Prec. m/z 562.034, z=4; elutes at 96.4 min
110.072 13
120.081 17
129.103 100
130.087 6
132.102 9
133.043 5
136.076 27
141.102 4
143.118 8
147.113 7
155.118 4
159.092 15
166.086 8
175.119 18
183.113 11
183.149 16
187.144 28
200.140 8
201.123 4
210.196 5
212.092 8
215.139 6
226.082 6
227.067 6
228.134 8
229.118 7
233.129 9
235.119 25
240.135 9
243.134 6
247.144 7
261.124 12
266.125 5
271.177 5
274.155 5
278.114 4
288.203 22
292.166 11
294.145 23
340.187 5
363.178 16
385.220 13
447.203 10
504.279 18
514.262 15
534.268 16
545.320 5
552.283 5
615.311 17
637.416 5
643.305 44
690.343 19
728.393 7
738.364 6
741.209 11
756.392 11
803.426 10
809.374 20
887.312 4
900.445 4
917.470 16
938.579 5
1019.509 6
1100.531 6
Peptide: RLDEELEDAEKNLGESEIR (99%)
Theoretical neutral mass: 2244.0870 Da | Cleavages seen: 10 of 18 | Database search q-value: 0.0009
Ion assignments:
110.072 13 ?
120.081 17 ?
129.103 100 ?
130.087 6 ?
132.102 9 ?
133.043 5 ?
136.076 27 ?
141.102 4 ?
143.118 8 ?
147.113 7 ?
155.118 4 ?
159.092 15 ?
166.086 8 ?
175.119 18 y1
183.113 11 ?
183.149 16 ?
187.144 28 ?
200.140 8 ?
201.123 4 ?
210.196 5 ?
212.092 8 ?
215.139 6 ?
226.082 6 ?
227.067 6 ?
228.134 8 ?
229.118 7 ?
233.129 9 ?
235.119 25 ?
240.135 9 ?
243.134 6 ?
247.144 7 ?
261.124 12 ?
266.125 5 ?
271.177 5 y2-NH3
274.155 5 ?
278.114 4 ?
288.203 22 y2
292.166 11 ?
294.145 23 ?
340.187 5 ?
363.178 16 ?
385.220 13 b3
447.203 10 ?
504.279 18 y4
514.262 15 b4
534.268 16 ?
545.320 5 ?
552.283 5 ?
615.311 17 y5-H2O
637.416 5 ?
643.305 44 b5
690.343 19 y6
728.393 7 a6
738.364 6 ?
741.209 11 ?
756.392 11 b6
803.426 10 y7
809.374 20 ?
887.312 4 ?
900.445 4 y8-NH3
917.470 16 y8
938.579 5 ?
1019.509 6 ?
1100.531 6 ?

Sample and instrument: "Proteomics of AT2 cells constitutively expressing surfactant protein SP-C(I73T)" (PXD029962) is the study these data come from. Biological source: Mus musculus. The sample: strain: C57BL/6J; material: isolated lung alveolar type 2 cells; genotype: wild type (WT/CreERT). The protease used was trypsin. Instrument and fragmentation method: Q Exactive HF, HCD.